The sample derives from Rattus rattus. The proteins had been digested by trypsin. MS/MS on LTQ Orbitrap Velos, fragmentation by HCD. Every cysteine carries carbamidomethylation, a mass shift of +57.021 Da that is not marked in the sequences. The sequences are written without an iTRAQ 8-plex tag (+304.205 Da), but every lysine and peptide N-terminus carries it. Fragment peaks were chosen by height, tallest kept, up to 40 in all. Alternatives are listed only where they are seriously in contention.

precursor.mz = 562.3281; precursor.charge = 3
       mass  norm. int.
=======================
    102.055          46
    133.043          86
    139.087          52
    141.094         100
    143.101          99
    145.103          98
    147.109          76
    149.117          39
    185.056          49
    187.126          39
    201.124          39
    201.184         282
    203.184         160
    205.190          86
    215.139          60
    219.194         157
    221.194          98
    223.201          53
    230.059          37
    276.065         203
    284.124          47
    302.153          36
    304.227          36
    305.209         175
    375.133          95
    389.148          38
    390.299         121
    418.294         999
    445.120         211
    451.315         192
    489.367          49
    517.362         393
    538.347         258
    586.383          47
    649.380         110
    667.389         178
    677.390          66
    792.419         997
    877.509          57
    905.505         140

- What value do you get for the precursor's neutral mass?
  M = (m/z − 1.00728) × 3 = 1683.962 Da.

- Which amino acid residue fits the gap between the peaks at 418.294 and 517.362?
  The spacing comes out at 99.068. That corresponds to valine (V), residue mass 99.068.

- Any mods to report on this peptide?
  The answer is no.

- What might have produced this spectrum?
  1. IVCDLIESK (prob. 0.99)

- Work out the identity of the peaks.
  - 102.06: immonium E
- 133.04: immonium C(cam)
- 276.07: CD internal
- 305.21: whole tag
- 375.13: VCD internal
- 389.15: CDL internal
- 390.30: a1
- 418.29: b1
- 451.32: y1
- 489.37: a2
- 517.36: b2
- 538.35: y2
- 649.38: y3-H2O
- 667.39: y3
- 677.39: b3
- 792.42: b4
- 877.51: a5
- 905.51: b5